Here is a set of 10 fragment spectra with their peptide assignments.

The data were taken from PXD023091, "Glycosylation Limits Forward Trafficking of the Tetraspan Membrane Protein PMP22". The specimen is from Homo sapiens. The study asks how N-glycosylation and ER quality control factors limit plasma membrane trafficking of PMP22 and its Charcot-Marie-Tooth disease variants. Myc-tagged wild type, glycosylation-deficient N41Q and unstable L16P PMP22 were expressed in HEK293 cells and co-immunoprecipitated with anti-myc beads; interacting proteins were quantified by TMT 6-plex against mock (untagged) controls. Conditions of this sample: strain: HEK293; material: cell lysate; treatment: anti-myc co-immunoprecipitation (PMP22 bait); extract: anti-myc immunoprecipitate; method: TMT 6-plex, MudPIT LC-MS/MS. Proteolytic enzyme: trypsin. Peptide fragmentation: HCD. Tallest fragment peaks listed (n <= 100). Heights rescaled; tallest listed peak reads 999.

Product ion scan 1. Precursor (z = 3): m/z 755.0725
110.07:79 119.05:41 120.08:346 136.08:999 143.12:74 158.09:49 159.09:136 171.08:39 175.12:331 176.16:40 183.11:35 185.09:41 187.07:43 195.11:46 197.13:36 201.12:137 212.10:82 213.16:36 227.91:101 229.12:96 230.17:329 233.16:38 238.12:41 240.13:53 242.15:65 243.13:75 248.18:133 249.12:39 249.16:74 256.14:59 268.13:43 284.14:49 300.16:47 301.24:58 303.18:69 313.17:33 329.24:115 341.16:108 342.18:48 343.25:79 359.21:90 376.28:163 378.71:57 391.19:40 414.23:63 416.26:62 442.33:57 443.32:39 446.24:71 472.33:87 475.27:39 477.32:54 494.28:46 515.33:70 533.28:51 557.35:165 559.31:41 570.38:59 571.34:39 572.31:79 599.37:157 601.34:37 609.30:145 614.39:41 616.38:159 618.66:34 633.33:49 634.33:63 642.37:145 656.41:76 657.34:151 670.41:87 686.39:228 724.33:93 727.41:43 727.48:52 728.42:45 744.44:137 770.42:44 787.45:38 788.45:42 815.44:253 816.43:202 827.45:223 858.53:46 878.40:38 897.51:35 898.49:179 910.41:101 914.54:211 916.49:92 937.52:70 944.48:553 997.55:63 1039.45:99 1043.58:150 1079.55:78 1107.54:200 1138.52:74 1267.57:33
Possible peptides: {"[+229.1629]-VLDEEEYIEGLQTVIQR": "99%"}
Precursor mass error: +0.5 ppm; Share of listed intensity explained: 44%; Organism: Homo sapiens
Ion assignments:
  136.08 immonium Y
  158.09 y1-NH3
  175.12 y1
  230.17 cleaved tag
  300.16 internal-IEG
  301.24 a1
  303.18 y2
  329.24 b1
  416.26 y3
  442.33 b2
  515.33 y4
  557.35 b3
  616.38 y5
  686.39 b4
  727.41 y6-NH3
  744.44 y6
  787.45 a5
  815.44 b5
  897.51 y8-NH3
  914.54 y8
  916.49 a6
  944.48 b6
  1043.58 y9
  1079.55 a7
  1107.54 b7

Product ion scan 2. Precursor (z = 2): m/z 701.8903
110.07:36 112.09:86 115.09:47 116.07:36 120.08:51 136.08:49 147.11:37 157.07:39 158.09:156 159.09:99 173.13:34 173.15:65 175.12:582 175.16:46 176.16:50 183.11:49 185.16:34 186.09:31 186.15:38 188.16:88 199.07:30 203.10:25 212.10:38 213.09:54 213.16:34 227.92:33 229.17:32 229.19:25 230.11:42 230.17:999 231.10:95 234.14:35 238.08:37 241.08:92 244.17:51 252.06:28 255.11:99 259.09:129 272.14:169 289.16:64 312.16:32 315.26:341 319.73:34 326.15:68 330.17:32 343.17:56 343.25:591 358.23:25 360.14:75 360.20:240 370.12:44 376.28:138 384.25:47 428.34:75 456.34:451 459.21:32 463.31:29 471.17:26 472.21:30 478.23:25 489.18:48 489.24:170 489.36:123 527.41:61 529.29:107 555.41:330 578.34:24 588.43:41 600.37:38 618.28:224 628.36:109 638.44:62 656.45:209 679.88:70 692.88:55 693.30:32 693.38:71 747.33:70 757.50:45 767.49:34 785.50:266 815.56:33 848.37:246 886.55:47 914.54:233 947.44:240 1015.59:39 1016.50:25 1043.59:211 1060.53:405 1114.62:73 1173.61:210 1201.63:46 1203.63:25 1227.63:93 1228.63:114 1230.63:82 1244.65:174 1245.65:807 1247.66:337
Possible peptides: {"[+229.1629]-LLVTEEEANR": "99%"}
Precursor mass error: -0.4 ppm; Share of listed intensity explained: 65%; Organism: Homo sapiens
Ion assignments:
  112.09 immonium R-NH3
  158.09 y1-NH3
  175.12 y1
  185.16 internal-LV-CO
  186.09 internal-AN
  203.10 internal-TE-CO
  213.09 internal-TE-H2O
  213.16 internal-LV
  230.17 cleaved tag
  231.10 internal-TE
  241.08 internal-EE-H2O
  259.09 internal-EE
  272.14 y2-NH3
  289.16 y2
  312.16 internal-VTE-H2O
  315.26 a1
  330.17 internal-VTE
  343.17 y3-NH3
  343.25 b1
  360.14 internal-TEE
  360.20 y3
  428.34 a2
  456.34 b2
  459.21 internal-VTEE
  472.21 y4-NH3
  489.18 internal-TEEE
  489.24 y4
  527.41 a3
  555.41 b3
  618.28 y5
  638.44 b4-H2O
  656.45 b4
  692.88 precursor-H2O^2+
  693.38 precursor-NH3^2+
  747.33 y6
  757.50 a5
  767.49 b5-H2O
  785.50 b5
  848.37 y7
  886.55 a6
  914.54 b6
  947.44 y8
  1015.59 a7
  1043.59 b7
  1060.53 y9
  1114.62 b8

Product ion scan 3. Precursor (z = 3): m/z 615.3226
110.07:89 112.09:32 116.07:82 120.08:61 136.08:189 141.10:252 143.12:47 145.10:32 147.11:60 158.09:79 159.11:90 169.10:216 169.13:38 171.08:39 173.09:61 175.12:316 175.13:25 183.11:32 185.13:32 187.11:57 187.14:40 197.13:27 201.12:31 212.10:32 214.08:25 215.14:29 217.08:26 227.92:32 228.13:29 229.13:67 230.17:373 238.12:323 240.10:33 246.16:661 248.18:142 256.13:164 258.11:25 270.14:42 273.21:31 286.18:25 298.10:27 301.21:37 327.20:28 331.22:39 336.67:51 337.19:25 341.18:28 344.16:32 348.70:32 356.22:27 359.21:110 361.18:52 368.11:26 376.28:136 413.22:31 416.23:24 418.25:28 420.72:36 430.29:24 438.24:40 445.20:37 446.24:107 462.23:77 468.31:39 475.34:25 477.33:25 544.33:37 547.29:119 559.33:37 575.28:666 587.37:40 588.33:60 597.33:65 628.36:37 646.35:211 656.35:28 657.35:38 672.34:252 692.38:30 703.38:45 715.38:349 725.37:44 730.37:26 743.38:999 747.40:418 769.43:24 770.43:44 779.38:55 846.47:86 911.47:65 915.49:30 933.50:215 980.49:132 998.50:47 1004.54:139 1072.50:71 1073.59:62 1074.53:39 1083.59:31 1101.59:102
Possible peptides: {"[+229.1629]-ESEPAPASVTALTDAR": "99%"}
Precursor mass error: -3.6 ppm; Share of listed intensity explained: 75%; Organism: Homo sapiens
Ion assignments:
  112.09 immonium R-NH3
  141.10 internal-PA-CO
  145.10 internal-TA-CO
  158.09 y1-NH3
  159.11 internal-SV-CO
  169.10 internal-PA
  173.09 internal-TA
  175.12 y1
  183.11 internal-VT-H2O
  185.13 internal-AL
  187.11 internal-SV
  187.14 internal-LT-CO
  197.13 internal-LT-H2O
  201.12 internal-VT
  215.14 internal-LT
  217.08 internal-SE
  229.13 y2-NH3
  230.17 cleaved tag
  238.12 internal-PAS-H2O
  246.16 y2
  256.13 internal-PAS
  286.18 internal-TAL
  331.22 a1
  337.19 internal-PAPA
  344.16 y3-NH3
  359.21 b1
  361.18 y3
  418.25 a2
  445.20 y4-NH3
  446.24 b2
  462.23 y4
  547.29 a3
  575.28 b3
  646.35 y6
  672.34 b4
  715.38 a5
  725.37 b5-H2O
  730.37 y7-NH3
  743.38 b5
  747.40 y7
  846.47 y8
  911.47 b7
  915.49 y9-H2O
  933.50 y9
  980.49 b8-H2O
  998.50 b8
  1004.54 y10
  1101.59 y11

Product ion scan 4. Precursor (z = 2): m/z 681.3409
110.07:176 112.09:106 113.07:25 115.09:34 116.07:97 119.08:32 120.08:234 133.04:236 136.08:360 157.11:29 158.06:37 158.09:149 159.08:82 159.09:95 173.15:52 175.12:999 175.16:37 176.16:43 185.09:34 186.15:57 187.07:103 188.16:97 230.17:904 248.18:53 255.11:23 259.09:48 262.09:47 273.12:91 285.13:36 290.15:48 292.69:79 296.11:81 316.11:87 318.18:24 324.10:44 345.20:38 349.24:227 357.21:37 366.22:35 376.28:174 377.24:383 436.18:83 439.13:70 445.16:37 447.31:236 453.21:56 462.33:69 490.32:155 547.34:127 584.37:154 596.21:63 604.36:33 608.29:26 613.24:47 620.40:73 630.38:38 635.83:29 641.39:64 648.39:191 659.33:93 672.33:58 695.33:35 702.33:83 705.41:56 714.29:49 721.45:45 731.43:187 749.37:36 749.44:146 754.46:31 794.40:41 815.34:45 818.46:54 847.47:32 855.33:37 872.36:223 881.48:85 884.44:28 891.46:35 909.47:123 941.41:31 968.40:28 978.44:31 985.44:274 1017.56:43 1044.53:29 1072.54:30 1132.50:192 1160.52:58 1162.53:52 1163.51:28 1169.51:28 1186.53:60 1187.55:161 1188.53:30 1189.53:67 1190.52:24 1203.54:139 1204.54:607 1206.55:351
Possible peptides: {"[+229.1629]-FLGTTC[+57.0215]YDR": "99%"}
Precursor mass error: +1.8 ppm; Share of listed intensity explained: 59%; Organism: Homo sapiens
Ion assignments:
  112.09 immonium R-NH3
  120.08 immonium F
  133.04 immonium C(cam)
  136.08 immonium Y
  157.11 y1-H2O
  158.09 y1-NH3
  159.08 internal-GT
  175.12 y1
  230.17 cleaved tag
  262.09 internal-TC[+57.0215]
  273.12 y2-NH3
  290.15 y2
  296.11 internal-C[+57.0215]Y-CO
  324.10 internal-C[+57.0215]Y
  349.24 a1
  377.24 b1
  436.18 y3-NH3
  439.13 internal-C[+57.0215]YD
  453.21 y3
  462.33 a2
  490.32 b2
  547.34 b3
  596.21 y4-NH3
  613.24 y4
  620.40 a4
  630.38 b4-H2O
  648.39 b4
  672.33 precursor-H2O^2+
  714.29 y5
  721.45 a5
  731.43 b5-H2O
  749.44 b5
  815.34 y6
  855.33 y7-NH3
  872.36 y7
  881.48 a6
  891.46 b6-H2O
  909.47 b6
  985.44 y8
  1072.54 b7
  1187.55 b8

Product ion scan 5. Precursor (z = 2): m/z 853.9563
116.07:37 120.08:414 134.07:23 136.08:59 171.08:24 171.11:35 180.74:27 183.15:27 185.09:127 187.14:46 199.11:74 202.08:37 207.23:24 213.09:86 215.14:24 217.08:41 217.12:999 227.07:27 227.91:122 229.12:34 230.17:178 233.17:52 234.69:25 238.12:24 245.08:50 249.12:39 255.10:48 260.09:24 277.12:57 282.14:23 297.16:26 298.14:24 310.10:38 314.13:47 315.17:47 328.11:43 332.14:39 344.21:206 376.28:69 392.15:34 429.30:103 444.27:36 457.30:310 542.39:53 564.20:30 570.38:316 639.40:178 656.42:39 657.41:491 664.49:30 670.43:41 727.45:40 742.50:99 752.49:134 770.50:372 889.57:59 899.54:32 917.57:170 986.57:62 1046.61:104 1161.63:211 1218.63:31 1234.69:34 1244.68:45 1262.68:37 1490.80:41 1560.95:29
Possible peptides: {"[+229.1629]-NLLSLFEDTLDPT": "99%"}
Precursor mass error: +0.2 ppm; Share of listed intensity explained: 81%; Organism: Homo sapiens
Ion assignments:
  120.08 immonium F
  185.09 internal-DP-CO
  187.14 internal-TL-CO
  199.11 y2-H2O
  213.09 internal-DP
  215.14 internal-TL
  217.08 internal-DT
  217.12 y2
  227.07 internal-ED-H2O
  229.12 internal-LD
  230.17 cleaved tag
  245.08 internal-ED
  249.12 internal-FE-CO
  277.12 internal-FE
  314.13 y3-H2O
  332.14 y3
  344.21 b1
  392.15 internal-FED
  429.30 a2
  457.30 b2
  542.39 a3
  570.38 b3
  639.40 b4-H2O
  657.41 b4
  742.50 a5
  752.49 b5-H2O
  770.50 b5
  889.57 a6
  917.57 b6
  1046.61 b7
  1161.63 b8
  1234.69 a9
  1244.68 b9-H2O
  1262.68 b9
  1490.80 b11

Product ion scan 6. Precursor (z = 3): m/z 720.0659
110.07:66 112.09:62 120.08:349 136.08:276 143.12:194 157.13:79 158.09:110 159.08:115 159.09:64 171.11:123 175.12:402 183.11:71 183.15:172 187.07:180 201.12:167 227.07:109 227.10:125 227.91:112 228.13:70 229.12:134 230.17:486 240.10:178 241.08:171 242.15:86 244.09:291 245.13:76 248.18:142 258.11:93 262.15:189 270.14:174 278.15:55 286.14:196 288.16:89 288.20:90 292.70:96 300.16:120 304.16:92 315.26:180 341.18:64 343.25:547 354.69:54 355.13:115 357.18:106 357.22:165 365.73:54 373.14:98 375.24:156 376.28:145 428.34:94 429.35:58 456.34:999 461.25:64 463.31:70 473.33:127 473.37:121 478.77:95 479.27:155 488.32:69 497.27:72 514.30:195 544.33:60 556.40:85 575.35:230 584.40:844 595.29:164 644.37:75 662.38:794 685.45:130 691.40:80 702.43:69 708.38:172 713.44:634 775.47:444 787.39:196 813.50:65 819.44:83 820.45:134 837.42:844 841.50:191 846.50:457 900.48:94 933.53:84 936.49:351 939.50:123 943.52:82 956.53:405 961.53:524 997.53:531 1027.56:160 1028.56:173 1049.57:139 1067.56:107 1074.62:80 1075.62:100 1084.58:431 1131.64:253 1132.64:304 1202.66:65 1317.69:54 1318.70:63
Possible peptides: {"[+229.1629]-IIQEQDAGLDALSSIISR": "99%"}
Precursor mass error: -3.9 ppm; Share of listed intensity explained: 67%; Organism: Homo sapiens
Ion assignments:
  112.09 immonium R-NH3
  143.12 internal-GL-CO
  158.09 y1-NH3
  159.08 internal-DA-CO
  171.11 internal-GL
  175.12 y1
  183.11 internal-LS-H2O
  187.07 internal-DA
  201.12 internal-LS
  229.12 internal-LD
  230.17 cleaved tag
  240.10 internal-QE-H2O
  242.15 internal-IQ
  244.09 internal-QD
  245.13 y2-NH3
  258.11 internal-QE
  262.15 y2
  270.14 internal-LSS-H2O
  286.14 internal-GLD
  288.16 internal-LSS
  300.16 internal-LDA
  315.26 a1
  343.25 b1
  355.13 internal-EQD-H2O
  357.18 internal-DAGL
  357.22 y3-H2O
  373.14 internal-EQD
  375.24 y3
  428.34 a2
  456.34 b2
  488.32 y4
  556.40 a3
  575.35 y5
  584.40 b3
  644.37 y6-H2O
  662.38 y6
  685.45 a4
  713.44 b4
  775.47 y7
  813.50 a5
  841.50 b5
  846.50 y8
  939.50 b6-NH3
  943.52 y9-H2O
  956.53 b6
  961.53 y9
  1027.56 b7
  1028.56 b7 isotope
  1067.56 b8-NH3
  1074.62 y10
  1075.62 y10 isotope
  1084.58 b8
  1131.64 y11
  1132.64 y11 isotope
  1202.66 y12
  1317.69 y13
  1318.70 y13 isotope

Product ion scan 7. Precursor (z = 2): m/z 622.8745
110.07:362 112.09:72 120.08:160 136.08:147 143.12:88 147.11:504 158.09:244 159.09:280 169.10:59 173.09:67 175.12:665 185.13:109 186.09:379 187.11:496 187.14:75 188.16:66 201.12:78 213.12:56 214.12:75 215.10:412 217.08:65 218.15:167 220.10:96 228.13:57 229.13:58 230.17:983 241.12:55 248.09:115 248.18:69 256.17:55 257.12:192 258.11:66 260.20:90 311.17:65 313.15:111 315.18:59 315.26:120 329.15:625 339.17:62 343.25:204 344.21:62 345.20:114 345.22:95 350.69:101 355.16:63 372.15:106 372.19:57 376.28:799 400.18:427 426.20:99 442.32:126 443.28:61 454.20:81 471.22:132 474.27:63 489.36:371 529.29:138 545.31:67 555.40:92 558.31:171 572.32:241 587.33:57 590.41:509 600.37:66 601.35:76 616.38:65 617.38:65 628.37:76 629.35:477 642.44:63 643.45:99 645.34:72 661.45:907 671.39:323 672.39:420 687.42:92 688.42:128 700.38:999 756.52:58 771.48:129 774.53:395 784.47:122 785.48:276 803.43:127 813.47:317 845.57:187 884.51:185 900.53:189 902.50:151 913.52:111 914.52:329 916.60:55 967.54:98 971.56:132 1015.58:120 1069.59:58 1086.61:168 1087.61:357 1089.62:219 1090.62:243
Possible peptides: {"[+229.1629]-LVLSEEAVR": "90%"}
Precursor mass error: +0.4 ppm; Share of listed intensity explained: 18%; Organism: Homo sapiens
Ion assignments:
  112.09 immonium R-NH3
  158.09 y1-NH3
  175.12 y1
  230.17 cleaved tag
  315.26 a1
  343.25 b1
  345.22 y3
  442.32 b2
  474.27 y4
  555.40 b3
  642.44 b4
  771.48 b5
  803.43 y7
  900.53 b6
  902.50 y8
  971.56 b7

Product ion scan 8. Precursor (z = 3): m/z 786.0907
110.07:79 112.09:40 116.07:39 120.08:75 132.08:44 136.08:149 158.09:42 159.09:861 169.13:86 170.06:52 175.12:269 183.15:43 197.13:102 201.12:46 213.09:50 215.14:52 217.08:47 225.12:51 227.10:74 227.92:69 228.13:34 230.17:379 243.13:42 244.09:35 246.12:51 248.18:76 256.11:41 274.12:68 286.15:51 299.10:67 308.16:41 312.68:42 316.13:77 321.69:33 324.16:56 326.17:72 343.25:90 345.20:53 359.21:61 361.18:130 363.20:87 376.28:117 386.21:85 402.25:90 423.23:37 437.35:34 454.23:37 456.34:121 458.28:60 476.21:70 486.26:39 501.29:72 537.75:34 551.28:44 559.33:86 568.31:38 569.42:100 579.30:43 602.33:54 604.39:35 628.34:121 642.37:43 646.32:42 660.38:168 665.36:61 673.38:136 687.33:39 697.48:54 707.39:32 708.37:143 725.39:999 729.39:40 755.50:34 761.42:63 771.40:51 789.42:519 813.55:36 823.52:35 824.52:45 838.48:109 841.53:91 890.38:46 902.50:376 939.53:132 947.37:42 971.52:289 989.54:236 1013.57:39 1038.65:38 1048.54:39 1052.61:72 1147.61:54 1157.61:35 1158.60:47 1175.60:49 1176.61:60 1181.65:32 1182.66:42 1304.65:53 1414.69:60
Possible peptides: {"[+229.1629]-DLTTELSWELTIPPEVQR": "99%"}
Precursor mass error: -0.9 ppm; Share of listed intensity explained: 67%; Organism: Homo sapiens
Ion assignments:
  112.09 immonium R-NH3
  158.09 y1-NH3
  159.09 immonium W
  175.12 y1
  197.13 internal-LT-H2O
  201.12 internal-LS
  215.14 internal-LT
  225.12 internal-EL-H2O
  227.10 internal-PE
  228.13 internal-VQ
  230.17 cleaved tag
  243.13 internal-EL
  246.12 internal-SW-CO
  256.11 internal-SW-H2O
  274.12 internal-SW
  286.15 y2-NH3
  308.16 internal-PEV-H2O
  316.13 internal-WE
  324.16 internal-PPE
  326.17 internal-PEV
  345.20 b1
  363.20 y6^2+
  402.25 y3
  423.23 internal-PPEV
  454.23 internal-PEVQ
  458.28 b2
  551.28 internal-PPEVQ
  559.33 b3
  628.34 y5
  642.37 b4-H2O
  660.38 b4
  707.39 y6-H2O
  708.37 y6-NH3
  725.39 y6
  761.42 a5
  771.40 b5-H2O
  789.42 b5
  838.48 y7
  902.50 b6
  939.53 y8
  971.52 b7-H2O
  989.54 b7
  1052.61 y9
  1157.61 b8-H2O
  1158.60 b8-H2O isotope
  1181.65 y10
  1182.66 y10 isotope
  1304.65 b9

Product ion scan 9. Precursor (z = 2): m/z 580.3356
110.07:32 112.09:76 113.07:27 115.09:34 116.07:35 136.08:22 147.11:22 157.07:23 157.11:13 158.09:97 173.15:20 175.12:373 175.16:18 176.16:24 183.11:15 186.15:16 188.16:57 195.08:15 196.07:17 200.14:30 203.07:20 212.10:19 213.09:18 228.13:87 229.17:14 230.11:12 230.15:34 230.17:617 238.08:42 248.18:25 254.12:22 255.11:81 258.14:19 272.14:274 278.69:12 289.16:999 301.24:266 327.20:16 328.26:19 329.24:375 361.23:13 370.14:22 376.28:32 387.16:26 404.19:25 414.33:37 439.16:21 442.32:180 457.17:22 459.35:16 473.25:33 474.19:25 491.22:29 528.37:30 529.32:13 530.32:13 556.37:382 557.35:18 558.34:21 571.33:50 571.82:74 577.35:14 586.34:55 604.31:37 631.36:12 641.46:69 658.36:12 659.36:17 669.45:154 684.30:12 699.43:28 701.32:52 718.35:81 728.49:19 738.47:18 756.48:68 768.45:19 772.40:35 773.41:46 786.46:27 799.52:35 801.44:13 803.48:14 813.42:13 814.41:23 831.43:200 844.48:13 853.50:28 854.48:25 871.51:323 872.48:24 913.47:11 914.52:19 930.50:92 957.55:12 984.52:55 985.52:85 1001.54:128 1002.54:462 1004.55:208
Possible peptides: {"[+229.1629]-VINLSDNR": "95%", "[+229.1629]-VLNLSDNR": "5%"}
The I/L forms fit the peaks equally well.
Precursor mass error: +0.6 ppm; Share of listed intensity explained: 69%
Ion assignments (first sequence):
  112.09 immonium R-NH3
  157.11 y1-H2O
  158.09 y1-NH3
  175.12 y1
  200.14 internal-IN-CO
  203.07 internal-SD
  228.13 internal-IN
  230.17 cleaved tag
  272.14 y2-NH3
  289.16 y2
  301.24 a1
  329.24 b1
  387.16 y3-NH3
  404.19 y3
  414.33 a2
  442.32 b2
  474.19 y4-NH3
  491.22 y4
  528.37 a3
  556.37 b3
  571.33 precursor-H2O^2+
  571.82 precursor-NH3^2+
  604.31 y5
  641.46 a4
  669.45 b4
  701.32 y6-NH3
  718.35 y6
  728.49 a5
  738.47 b5-H2O
  756.48 b5
  813.42 y7-H2O
  814.41 y7-NH3
  831.43 y7
  853.50 b6-H2O
  854.48 b6-NH3
  871.51 b6

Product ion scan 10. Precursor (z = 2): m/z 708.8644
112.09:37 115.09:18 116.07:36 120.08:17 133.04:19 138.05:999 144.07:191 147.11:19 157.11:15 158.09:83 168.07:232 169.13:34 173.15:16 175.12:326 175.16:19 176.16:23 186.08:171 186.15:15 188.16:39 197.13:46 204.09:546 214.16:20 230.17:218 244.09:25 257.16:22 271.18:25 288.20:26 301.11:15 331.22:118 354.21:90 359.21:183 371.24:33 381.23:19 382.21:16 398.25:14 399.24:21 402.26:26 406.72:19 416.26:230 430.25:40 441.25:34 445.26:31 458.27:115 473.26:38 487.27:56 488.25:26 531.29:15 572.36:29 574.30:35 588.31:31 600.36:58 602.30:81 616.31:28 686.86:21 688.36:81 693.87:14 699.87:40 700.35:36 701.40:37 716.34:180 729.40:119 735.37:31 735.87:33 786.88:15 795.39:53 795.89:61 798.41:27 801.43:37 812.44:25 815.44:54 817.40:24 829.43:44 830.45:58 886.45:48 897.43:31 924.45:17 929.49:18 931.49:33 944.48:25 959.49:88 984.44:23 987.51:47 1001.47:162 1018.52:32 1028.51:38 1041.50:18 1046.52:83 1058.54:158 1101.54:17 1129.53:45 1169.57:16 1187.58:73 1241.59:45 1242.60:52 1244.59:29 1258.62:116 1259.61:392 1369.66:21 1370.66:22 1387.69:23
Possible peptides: {"[+229.1629]-ENENIGDQLR": "99%"}
Precursor mass error: -4.6 ppm; Share of listed intensity explained: 32%; Organism: Homo sapiens
Ion assignments:
  112.09 immonium R-NH3
  157.11 y1-H2O
  158.09 y1-NH3
  175.12 y1
  230.17 cleaved tag
  271.18 y2-NH3
  288.20 y2
  301.11 internal-GDQ
  331.22 a1
  359.21 b1
  398.25 y3-H2O
  399.24 y3-NH3
  416.26 y3
  445.26 a2
  473.26 b2
  531.29 y4
  574.30 a3
  588.31 y5
  602.30 b3
  699.87 precursor-H2O^2+
  700.35 precursor-NH3^2+
  701.40 y6
  716.34 b4
  798.41 y7-NH3
  801.43 a5
  815.44 y7
  829.43 b5
  886.45 b6
  944.48 y8
  984.44 b7-NH3
  1001.47 b7
  1041.50 y9-NH3
  1101.54 a8
  1129.53 b8